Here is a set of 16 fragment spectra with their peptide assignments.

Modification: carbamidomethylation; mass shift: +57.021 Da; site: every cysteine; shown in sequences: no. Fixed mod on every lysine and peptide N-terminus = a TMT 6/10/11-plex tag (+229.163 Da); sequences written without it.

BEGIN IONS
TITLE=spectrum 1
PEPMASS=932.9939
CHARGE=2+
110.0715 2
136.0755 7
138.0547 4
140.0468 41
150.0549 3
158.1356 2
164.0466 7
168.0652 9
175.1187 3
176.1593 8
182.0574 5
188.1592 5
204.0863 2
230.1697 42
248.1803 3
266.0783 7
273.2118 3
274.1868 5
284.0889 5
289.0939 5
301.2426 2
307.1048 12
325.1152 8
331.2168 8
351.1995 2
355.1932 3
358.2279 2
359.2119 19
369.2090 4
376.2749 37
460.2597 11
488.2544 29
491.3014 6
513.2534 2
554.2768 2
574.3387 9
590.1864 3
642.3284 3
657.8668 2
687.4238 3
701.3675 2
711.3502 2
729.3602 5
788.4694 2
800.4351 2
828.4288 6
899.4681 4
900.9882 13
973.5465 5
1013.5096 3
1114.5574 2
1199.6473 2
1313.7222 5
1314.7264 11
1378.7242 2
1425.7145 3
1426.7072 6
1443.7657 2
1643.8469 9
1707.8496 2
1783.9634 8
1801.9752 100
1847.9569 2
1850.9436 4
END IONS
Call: EEPGSVANTIM[Oxidation]DK (0.99)
Molecular formula: C73[13C]8H135N17[15N]2O28S; Error: +4.2 ppm; Bond coverage: 10 of 12; Neutral mass: 1863.973 Da
Interpreted peaks: 230.17 [intact tag], 331.22 [a1], 359.21 [b1], 376.27 [y1], 460.26 [a2], 488.25 [b2], 491.30 [y2], 574.34 [y3-CH4SO], 642.33 [b4], 687.42 [y4-CH4SO], 701.37 [a5], 711.35 [b5-H2O], 729.36 [b5], 788.47 [y5-CH4SO], 800.44 [a6], 828.43 [b6], 899.47 [b7], 900.99 [prec-CH4SO^2+], 973.55 [y7-CH4SO], 1013.51 [b8], 1114.56 [b9], 1313.72 [y11-CH4SO]

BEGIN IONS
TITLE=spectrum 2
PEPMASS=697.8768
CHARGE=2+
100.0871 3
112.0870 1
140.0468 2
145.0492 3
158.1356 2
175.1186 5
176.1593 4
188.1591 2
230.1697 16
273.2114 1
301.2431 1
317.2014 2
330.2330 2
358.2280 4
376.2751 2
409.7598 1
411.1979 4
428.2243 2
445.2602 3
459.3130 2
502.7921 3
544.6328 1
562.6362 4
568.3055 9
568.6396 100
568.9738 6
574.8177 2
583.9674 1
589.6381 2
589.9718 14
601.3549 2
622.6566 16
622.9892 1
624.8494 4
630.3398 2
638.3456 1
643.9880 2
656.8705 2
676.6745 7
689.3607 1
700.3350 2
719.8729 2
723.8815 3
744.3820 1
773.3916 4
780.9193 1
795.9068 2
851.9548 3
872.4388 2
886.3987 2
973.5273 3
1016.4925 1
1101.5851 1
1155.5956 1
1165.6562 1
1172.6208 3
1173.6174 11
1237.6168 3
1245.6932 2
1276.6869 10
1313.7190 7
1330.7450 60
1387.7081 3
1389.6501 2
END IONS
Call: QSANNQM[Oxidation]K (0.90)
Molecular formula: C51[13C]8H101N15[15N]2O19S; Error: +0.1 ppm; Bond coverage: 6 of 7; Neutral mass: 1393.739 Da
Interpreted peaks: 230.17 [intact tag], 330.23 [a1], 358.23 [b1], 376.28 [y1], 445.26 [b2], 459.31 [y2-CH4SO], 630.34 [b4], 689.36 [prec-NH3^2+], 744.38 [b5], 872.44 [b6], 973.53 [y7-CH4SO]

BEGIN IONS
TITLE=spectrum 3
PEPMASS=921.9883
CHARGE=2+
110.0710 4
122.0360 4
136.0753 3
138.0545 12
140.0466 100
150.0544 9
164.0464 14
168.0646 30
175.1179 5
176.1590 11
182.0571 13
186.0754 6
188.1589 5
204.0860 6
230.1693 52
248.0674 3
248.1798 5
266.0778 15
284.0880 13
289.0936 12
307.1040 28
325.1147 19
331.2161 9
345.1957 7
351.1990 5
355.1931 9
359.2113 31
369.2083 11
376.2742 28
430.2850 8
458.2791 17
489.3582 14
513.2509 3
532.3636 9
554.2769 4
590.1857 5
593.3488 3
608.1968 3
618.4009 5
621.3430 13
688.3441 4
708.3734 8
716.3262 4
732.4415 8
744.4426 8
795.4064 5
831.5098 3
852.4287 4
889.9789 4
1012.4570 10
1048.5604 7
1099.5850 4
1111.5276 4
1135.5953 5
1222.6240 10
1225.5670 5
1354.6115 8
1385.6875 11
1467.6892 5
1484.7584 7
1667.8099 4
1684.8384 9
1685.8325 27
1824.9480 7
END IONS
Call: EVYSSGCVNELK (0.99)
Molecular formula: C74[13C]8H133N17[15N]2O26S; Error: +1.2 ppm; Bond coverage: 11 of 11; Neutral mass: 1841.962 Da
Interpreted peaks: 136.08 [Y immonium], 230.17 [intact tag], 331.22 [a1], 359.21 [b1], 376.27 [y1], 430.29 [a2], 458.28 [b2], 489.36 [y2], 593.35 [a3], 618.40 [y3], 621.34 [b3], 708.37 [b4], 732.44 [y4], 795.41 [b5], 831.51 [y5], 852.43 [b6], 1012.46 [b7], 1048.56 [y7], 1111.53 [b8], 1135.60 [y8], 1222.62 [y9], 1225.57 [b9], 1354.61 [b10], 1385.69 [y10], 1467.69 [b11], 1484.76 [y11]

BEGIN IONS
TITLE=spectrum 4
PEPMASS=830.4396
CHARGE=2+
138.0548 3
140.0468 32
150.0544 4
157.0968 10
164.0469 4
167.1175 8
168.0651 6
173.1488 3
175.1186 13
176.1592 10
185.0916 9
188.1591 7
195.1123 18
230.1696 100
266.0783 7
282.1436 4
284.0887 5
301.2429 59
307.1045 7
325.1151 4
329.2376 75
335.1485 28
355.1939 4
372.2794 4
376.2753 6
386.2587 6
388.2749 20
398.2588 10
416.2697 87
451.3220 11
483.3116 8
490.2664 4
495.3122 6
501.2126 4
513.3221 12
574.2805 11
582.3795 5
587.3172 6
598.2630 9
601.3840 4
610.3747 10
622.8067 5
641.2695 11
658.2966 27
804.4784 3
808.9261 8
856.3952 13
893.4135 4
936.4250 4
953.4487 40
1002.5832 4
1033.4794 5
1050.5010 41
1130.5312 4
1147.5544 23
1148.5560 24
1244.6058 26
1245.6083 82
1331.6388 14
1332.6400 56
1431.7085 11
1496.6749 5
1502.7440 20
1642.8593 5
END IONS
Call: VSPPPPPTPPECR (0.99)
Molecular formula: C71[13C]4H119N18[15N]O21S; Error: -0.4 ppm; Bond coverage: 9 of 12; Neutral mass: 1658.865 Da
Interpreted peaks: 157.10 [internal SP-CO], 167.12 [internal PP-CO], 175.12 [y1], 185.09 [internal SP], 195.11 [internal PP], 230.17 [intact tag], 282.14 [internal SPP], 301.24 [a1], 329.24 [b1], 335.15 [y2], 388.27 [a2], 398.26 [b2-H2O], 416.27 [b2], 490.27 [internal PPPPT], 495.31 [b3-H2O], 513.32 [b3], 574.28 [y10^2+], 582.38 [a4], 587.32 [internal PPPPPT], 610.37 [b4], 622.81 [y11^2+], 641.27 [y5-NH3], 658.30 [y5], 804.48 [b6], 856.40 [y7], 936.43 [y8-NH3], 953.45 [y8], 1002.58 [b8], 1033.48 [y9-NH3], 1050.50 [y9], 1130.53 [y10-NH3], 1147.55 [y10], 1148.56 [y10 iso1], 1244.61 [y11], 1331.64 [y12]

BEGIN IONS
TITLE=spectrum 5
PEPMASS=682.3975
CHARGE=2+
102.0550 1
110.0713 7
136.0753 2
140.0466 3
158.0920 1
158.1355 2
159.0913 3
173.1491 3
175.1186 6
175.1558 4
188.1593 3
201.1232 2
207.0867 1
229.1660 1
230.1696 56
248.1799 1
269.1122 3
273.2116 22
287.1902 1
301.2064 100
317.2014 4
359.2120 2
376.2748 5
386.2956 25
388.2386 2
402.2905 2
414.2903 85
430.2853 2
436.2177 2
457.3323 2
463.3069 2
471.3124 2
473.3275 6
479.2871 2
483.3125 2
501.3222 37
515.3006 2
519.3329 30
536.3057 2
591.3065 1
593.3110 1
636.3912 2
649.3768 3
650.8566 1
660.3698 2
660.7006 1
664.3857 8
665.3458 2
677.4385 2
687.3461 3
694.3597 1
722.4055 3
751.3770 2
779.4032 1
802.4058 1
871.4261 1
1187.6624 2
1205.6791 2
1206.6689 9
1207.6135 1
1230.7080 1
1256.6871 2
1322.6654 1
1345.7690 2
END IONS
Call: GVEGDITSK (0.90)
Molecular formula: C53[13C]8H104N12[15N]2O20; Error: +3.2 ppm; Bond coverage: 5 of 8; Neutral mass: 1362.780 Da
Interpreted peaks: 102.06 [E immonium], 230.17 [intact tag], 287.19 [b1], 376.27 [y1], 463.31 [y2], 515.30 [b3], 677.44 [y4], 687.35 [b5]

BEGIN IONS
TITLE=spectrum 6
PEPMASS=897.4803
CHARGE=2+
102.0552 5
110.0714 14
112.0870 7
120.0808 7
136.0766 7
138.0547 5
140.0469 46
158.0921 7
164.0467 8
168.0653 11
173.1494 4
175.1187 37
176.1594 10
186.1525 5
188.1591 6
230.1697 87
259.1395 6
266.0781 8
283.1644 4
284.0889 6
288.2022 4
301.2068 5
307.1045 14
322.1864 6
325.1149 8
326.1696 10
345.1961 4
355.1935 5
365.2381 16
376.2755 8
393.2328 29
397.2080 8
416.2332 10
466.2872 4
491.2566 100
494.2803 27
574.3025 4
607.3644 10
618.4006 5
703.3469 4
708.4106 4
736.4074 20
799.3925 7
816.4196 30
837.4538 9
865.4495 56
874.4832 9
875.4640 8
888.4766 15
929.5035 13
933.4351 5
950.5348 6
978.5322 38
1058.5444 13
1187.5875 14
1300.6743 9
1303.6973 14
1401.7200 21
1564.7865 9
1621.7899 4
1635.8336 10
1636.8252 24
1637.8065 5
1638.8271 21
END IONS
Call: YTIEEIPLDSGATR (0.99)
Molecular formula: C76[13C]4H129N18[15N]O27; Error: +2.8 ppm; Bond coverage: 8 of 13; Neutral mass: 1792.946 Da
Interpreted peaks: 102.06 [E immonium], 112.09 [R-NH3 immonium], 136.08 [Y immonium], 158.09 [y1-NH3], 175.12 [y1], 230.17 [intact tag], 259.14 [y2-NH3], 326.17 [internal PLD], 365.24 [a1], 393.23 [b1], 466.29 [a2], 491.26 [y5], 494.28 [b2], 607.36 [b3], 708.41 [a4], 736.41 [b4], 799.39 [y8-NH3], 816.42 [y8], 837.45 [a5], 865.45 [b5], 888.48 [prec-H2O^2+], 929.50 [y9], 950.53 [a6], 978.53 [b6], 1058.54 [y10], 1187.59 [y11], 1300.67 [y12], 1303.70 [b9], 1401.72 [y13]

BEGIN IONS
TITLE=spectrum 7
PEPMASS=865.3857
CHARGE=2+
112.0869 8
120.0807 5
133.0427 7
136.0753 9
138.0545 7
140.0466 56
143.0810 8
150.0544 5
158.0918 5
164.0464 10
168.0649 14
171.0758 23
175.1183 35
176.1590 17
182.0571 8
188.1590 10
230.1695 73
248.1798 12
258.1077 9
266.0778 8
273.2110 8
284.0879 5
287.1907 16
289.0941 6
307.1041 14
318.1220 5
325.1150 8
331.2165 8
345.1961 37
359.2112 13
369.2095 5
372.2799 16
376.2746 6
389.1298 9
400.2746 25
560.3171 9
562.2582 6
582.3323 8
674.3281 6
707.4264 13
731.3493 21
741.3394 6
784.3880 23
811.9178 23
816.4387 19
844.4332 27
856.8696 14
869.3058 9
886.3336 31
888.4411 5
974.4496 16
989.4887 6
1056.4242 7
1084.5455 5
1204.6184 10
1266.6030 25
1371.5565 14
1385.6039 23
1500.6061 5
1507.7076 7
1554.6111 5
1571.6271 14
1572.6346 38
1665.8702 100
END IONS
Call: ESNNGIPMCYCR (0.90)
Molecular formula: C67[13C]4H113N20[15N]O23S3; Error: -0.9 ppm; Bond coverage: 5 of 11; Neutral mass: 1728.757 Da
Interpreted peaks: 112.09 [R-NH3 immonium], 133.04 [C(cam) immonium], 136.08 [Y immonium], 158.09 [y1-NH3], 175.12 [y1], 230.17 [intact tag], 318.12 [y2-NH3], 331.22 [a1], 359.21 [b1], 389.13 [internal PMC], 674.33 [b4], 731.35 [b5], 816.44 [a6], 844.43 [b6], 856.87 [prec-NH3^2+], 869.31 [y6-NH3], 886.33 [y6], 1371.56 [y11]

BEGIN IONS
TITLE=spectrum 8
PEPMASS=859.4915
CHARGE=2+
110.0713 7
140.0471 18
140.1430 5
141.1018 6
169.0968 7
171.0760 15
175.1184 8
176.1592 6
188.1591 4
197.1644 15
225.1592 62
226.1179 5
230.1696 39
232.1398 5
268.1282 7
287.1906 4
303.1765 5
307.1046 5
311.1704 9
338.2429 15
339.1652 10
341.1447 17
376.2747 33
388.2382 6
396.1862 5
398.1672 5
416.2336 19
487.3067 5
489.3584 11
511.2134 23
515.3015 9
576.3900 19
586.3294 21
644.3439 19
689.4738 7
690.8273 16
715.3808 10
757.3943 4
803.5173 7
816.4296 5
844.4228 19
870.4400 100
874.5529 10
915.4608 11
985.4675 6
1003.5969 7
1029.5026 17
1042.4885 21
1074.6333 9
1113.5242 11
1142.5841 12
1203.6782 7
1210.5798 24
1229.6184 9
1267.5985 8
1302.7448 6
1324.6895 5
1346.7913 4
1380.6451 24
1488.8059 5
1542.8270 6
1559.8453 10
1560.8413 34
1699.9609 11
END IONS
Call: GEVEAEANLSIK (0.99)
Molecular formula: C69[13C]8H130N16[15N]2O25; Error: +1.2 ppm; Bond coverage: 11 of 11; Neutral mass: 1716.968 Da
Interpreted peaks: 230.17 [intact tag], 287.19 [b1], 376.27 [y1], 388.24 [a2], 416.23 [b2], 487.31 [a3], 489.36 [y2], 515.30 [b3], 576.39 [y3], 644.34 [b4], 689.47 [y4], 715.38 [b5], 803.52 [y5], 816.43 [a6], 844.42 [b6], 874.55 [y6], 915.46 [b7], 1003.60 [y7], 1029.50 [b8], 1074.63 [y8], 1142.58 [b9], 1203.68 [y9], 1229.62 [b10], 1302.74 [y10], 1324.69 [b11-H2O]

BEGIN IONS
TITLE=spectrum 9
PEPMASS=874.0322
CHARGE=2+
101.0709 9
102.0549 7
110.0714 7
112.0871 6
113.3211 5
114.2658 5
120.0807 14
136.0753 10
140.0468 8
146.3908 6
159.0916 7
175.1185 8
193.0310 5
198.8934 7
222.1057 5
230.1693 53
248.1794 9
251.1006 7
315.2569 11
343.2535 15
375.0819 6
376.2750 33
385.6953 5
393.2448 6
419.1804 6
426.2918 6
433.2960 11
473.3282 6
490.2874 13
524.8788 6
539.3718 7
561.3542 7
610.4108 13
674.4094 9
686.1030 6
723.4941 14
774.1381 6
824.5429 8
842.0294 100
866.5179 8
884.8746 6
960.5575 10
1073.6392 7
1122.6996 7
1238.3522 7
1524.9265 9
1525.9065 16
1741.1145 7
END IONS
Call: LM[Oxidation]IALTGLQGAGK (0.99)
Molecular formula: C72[13C]8H141N17[15N]2O21S; Error: +1.1 ppm; Bond coverage: 7 of 12; Neutral mass: 1746.050 Da
Interpreted peaks: 101.07 [Q immonium], 230.17 [intact tag], 315.26 [a1], 343.25 [b1], 376.28 [y1], 426.29 [b2-CH4SO], 433.30 [y2], 490.29 [b2], 539.37 [b3-CH4SO], 561.35 [y4], 610.41 [b4-CH4SO], 674.41 [b4], 723.49 [b5-CH4SO], 824.54 [b6-CH4SO], 842.03 [prec-CH4SO^2+], 960.56 [y8], 1073.64 [y9], 1122.70 [b9-CH4SO]

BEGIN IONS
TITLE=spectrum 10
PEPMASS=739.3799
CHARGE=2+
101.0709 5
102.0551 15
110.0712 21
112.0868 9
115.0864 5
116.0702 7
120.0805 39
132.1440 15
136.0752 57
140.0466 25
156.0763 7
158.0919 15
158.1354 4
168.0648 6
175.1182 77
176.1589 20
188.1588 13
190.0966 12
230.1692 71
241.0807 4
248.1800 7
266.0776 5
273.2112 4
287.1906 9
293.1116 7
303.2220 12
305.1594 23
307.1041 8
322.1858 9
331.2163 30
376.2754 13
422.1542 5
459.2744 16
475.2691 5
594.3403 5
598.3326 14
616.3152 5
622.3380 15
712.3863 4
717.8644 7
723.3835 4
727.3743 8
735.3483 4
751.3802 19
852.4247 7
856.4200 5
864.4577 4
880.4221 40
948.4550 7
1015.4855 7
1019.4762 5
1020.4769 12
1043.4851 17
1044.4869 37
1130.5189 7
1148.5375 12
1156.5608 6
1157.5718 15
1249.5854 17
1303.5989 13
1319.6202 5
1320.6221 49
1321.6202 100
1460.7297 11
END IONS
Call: TQYEEYIFR (0.99)
Molecular formula: C66[13C]4H101N14[15N]O20; Error: +0.0 ppm; Bond coverage: 8 of 8; Neutral mass: 1476.745 Da
Interpreted peaks: 101.07 [Q immonium], 102.06 [E immonium], 112.09 [R-NH3 immonium], 120.08 [F immonium], 136.08 [Y immonium], 158.09 [y1-NH3], 175.12 [y1], 230.17 [intact tag], 293.11 [internal YE], 303.22 [a1], 305.16 [y2-NH3], 322.19 [y2], 331.22 [b1], 422.15 [internal YEE], 459.27 [b2], 594.34 [a3], 598.33 [y4], 622.34 [b3], 723.38 [a4], 727.37 [y5], 751.38 [b4], 852.42 [a5], 856.42 [y6], 880.42 [b5], 1015.49 [a6], 1019.48 [y7], 1043.49 [b6], 1130.52 [y8-NH3], 1156.56 [b7]

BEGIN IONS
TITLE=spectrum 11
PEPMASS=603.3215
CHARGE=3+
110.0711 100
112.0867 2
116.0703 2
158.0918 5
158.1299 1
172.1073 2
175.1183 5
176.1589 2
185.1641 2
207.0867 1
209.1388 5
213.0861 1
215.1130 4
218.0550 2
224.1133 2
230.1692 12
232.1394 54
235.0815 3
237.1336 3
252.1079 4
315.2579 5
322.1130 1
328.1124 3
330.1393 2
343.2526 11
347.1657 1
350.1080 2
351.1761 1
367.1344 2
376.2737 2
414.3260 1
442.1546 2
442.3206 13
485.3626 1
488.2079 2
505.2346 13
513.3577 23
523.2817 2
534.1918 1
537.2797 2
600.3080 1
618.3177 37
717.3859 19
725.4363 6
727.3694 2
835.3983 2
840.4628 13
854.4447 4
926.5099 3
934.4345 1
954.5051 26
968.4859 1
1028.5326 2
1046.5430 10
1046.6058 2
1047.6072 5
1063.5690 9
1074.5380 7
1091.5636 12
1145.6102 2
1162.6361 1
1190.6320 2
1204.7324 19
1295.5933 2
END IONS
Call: IVAPDDNHVISADGR (0.99)
Molecular formula: C74[13C]4H127N22[15N]O26; Error: -0.0 ppm; Bond coverage: 12 of 14; Neutral mass: 1806.943 Da
Interpreted peaks: 110.07 [H immonium], 112.09 [R-NH3 immonium], 158.09 [y1-NH3], 175.12 [y1], 209.14 [internal HV-CO], 213.09 [internal PD], 215.11 [y2-NH3], 224.11 [internal NH-CO], 230.17 [intact tag], 232.14 [y2], 237.13 [internal HV], 252.11 [internal NH], 315.26 [a1], 328.11 [internal PDD], 330.14 [y3-NH3], 343.25 [b1], 347.17 [y3], 351.18 [internal NHV], 367.13 [internal DNH], 414.33 [a2], 442.15 [internal PDDN], 442.32 [b2], 485.36 [a3], 488.21 [y5-NH3], 505.23 [y5], 513.36 [b3], 537.28 [b8-H2O^2+], 600.31 [y6-H2O], 618.32 [y6], 717.39 [y7], 725.44 [b5], 840.46 [b6], 854.44 [y8], 926.51 [a7], 954.51 [b7], 968.49 [y9], 1063.57 [a8], 1074.54 [b8-NH3], 1091.56 [b8], 1162.64 [a9], 1190.63 [b9], 1295.59 [y12]

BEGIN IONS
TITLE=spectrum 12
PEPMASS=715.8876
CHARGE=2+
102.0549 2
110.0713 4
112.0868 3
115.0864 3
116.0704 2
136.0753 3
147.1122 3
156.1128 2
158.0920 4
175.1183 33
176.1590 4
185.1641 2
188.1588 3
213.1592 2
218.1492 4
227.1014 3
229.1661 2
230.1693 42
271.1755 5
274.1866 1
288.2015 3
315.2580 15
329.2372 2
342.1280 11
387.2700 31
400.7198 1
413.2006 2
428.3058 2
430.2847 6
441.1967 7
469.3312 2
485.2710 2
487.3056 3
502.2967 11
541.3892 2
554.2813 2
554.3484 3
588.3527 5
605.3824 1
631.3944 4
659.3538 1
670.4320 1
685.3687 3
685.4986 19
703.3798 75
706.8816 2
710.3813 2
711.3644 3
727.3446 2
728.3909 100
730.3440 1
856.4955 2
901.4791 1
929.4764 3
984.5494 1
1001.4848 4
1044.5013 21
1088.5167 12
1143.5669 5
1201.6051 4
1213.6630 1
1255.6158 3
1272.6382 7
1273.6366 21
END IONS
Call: ISGTDPEDVIR (0.99)
Molecular formula: C58[13C]4H104N15[15N]O22; Error: -0.6 ppm; Bond coverage: 9 of 10; Neutral mass: 1429.761 Da
Interpreted peaks: 102.05 [E immonium], 112.09 [R-NH3 immonium], 158.09 [y1-NH3], 175.12 [y1], 185.16 [internal VI-CO], 213.16 [internal VI], 227.10 [internal PE], 230.17 [intact tag], 271.18 [y2-NH3], 288.20 [y2], 315.26 [a1], 342.13 [internal DPE], 387.27 [y3], 430.28 [b2], 441.20 [internal PEDV], 485.27 [y4-NH3], 487.31 [b3], 502.30 [y4], 554.28 [internal PEDVI], 588.35 [b4], 685.37 [b5-H2O], 703.38 [b5], 706.88 [prec-H2O^2+], 710.38 [y6-H2O], 711.36 [y6-NH3], 728.39 [y6], 901.48 [a7], 929.48 [b7], 1001.48 [y9], 1044.50 [b8], 1088.52 [y10], 1143.57 [b9]

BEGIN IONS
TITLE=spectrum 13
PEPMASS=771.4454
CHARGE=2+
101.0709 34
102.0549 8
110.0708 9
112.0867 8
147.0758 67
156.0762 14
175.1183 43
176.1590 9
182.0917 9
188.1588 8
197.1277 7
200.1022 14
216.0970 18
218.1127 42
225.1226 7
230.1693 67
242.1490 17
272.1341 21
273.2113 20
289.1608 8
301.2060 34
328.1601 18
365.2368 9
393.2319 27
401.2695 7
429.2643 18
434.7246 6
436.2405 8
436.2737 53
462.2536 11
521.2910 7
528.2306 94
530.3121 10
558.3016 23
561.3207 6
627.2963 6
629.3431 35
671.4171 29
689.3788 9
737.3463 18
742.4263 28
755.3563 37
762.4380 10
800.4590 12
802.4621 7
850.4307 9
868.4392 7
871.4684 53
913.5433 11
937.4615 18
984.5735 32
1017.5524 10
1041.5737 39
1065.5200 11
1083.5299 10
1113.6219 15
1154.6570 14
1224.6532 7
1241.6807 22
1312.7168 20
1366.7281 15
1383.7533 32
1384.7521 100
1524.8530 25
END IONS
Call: AQEAIEIGLVNR (0.99)
Molecular formula: C64[13C]4H117N18[15N]O21; Error: -0.9 ppm; Bond coverage: 10 of 11; Neutral mass: 1540.876 Da
Interpreted peaks: 101.07 [Q immonium], 102.05 [E immonium], 112.09 [R-NH3 immonium], 175.12 [y1], 230.17 [intact tag], 272.13 [y2-NH3], 273.21 [a1], 289.16 [y2], 301.21 [b1], 401.27 [a2], 429.26 [b2], 530.31 [a3], 558.30 [b3], 629.34 [b4], 671.42 [y6], 742.43 [b5], 762.44 [prec-H2O^2+], 800.46 [y7], 871.47 [b6], 913.54 [y8], 1041.57 [b8], 1113.62 [y10], 1154.66 [b9], 1224.65 [y11-NH3], 1241.68 [y11]

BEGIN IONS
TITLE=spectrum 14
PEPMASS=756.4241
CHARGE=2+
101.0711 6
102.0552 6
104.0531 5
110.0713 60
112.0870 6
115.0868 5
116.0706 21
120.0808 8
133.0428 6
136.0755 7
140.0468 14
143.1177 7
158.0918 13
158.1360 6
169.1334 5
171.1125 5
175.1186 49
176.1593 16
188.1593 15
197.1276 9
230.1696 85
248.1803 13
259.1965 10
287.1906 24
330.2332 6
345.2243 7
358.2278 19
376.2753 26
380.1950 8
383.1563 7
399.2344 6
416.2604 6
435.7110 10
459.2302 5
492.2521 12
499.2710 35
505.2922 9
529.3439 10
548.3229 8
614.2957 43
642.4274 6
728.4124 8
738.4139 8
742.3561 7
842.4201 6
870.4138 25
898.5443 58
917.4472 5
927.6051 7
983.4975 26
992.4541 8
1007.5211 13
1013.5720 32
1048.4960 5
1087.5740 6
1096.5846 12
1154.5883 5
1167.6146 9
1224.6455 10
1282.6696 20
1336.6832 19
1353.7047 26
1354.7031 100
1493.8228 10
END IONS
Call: GPDDQQLLAGIR (0.99)
Molecular formula: C62[13C]4H111N18[15N]O21; Error: +2.0 ppm; Bond coverage: 10 of 11; Neutral mass: 1510.834 Da
Interpreted peaks: 101.07 [Q immonium], 112.09 [R-NH3 immonium], 158.09 [y1-NH3], 175.12 [y1], 230.17 [intact tag], 259.20 [a1], 287.19 [b1], 345.22 [y3], 399.23 [y4-NH3], 416.26 [y4], 499.27 [b3], 529.34 [y5], 614.30 [b4], 642.43 [y6], 742.36 [b5], 842.42 [a6], 870.41 [b6], 898.54 [y8], 983.50 [b7], 1013.57 [y9], 1096.58 [b8], 1167.61 [b9], 1224.65 [b10]

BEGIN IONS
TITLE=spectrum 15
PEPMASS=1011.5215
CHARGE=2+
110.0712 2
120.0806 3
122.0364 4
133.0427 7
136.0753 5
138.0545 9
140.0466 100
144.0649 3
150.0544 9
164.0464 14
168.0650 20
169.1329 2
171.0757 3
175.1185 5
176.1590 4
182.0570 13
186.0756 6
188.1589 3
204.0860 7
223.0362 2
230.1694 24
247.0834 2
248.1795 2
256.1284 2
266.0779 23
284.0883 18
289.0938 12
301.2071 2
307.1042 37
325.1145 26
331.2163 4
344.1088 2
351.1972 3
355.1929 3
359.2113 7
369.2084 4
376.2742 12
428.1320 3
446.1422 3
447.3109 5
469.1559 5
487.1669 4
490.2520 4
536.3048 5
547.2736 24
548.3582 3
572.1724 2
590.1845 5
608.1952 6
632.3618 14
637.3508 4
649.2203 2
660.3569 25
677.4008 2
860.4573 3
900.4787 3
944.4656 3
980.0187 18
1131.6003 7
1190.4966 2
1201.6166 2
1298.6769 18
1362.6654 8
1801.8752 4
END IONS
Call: EMGIPPEQSM[Oxidation]ETAK (0.99)
Molecular formula: C80[13C]8H146N18[15N]2O29S2; Error: +3.4 ppm; Bond coverage: 8 of 13; Neutral mass: 2021.028 Da
Interpreted peaks: 230.17 [intact tag], 331.22 [a1], 359.21 [b1], 376.27 [y1], 447.31 [y2], 490.25 [b2], 547.27 [b3], 548.36 [y3], 632.36 [a4], 660.36 [b4], 677.40 [y4], 1201.62 [y9-CH4SO], 1298.68 [y10-CH4SO], 1362.67 [y10]

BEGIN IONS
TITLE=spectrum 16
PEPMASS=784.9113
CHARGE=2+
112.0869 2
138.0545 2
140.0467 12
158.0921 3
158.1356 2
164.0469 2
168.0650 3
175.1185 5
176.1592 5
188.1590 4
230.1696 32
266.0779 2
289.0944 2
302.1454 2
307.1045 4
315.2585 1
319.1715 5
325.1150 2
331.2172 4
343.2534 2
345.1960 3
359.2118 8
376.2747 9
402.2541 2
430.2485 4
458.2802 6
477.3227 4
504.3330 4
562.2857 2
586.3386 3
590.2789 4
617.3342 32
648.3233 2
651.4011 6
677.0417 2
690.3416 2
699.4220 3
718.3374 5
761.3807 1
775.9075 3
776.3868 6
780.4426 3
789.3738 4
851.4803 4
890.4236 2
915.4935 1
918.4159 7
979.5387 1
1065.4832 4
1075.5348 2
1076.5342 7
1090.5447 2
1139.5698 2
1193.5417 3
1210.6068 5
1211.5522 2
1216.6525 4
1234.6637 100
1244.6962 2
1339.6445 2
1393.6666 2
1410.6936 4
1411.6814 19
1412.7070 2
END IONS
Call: EACQAEFQK (0.99)
Molecular formula: C62[13C]8H111N15[15N]2O21S; Error: +0.7 ppm; Bond coverage: 8 of 8; Neutral mass: 1567.808 Da
Interpreted peaks: 230.17 [intact tag], 331.22 [a1], 359.21 [b1], 376.27 [y1], 402.25 [a2], 430.25 [b2], 504.33 [y2], 562.29 [a3], 590.28 [b3], 651.40 [y3], 690.34 [a4], 718.34 [b4], 761.38 [a5], 775.91 [prec-H2O^2+], 780.44 [y4], 789.37 [b5], 851.48 [y5], 890.42 [a6], 918.42 [b6], 979.54 [y6], 1065.48 [b7], 1139.57 [y7], 1193.54 [b8], 1210.61 [y8]

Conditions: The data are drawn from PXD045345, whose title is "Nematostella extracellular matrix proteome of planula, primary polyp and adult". The sample under study is from Nematostella vectensis. Proteolysis: trypsin. For these measurements the instrument was Q Exactive.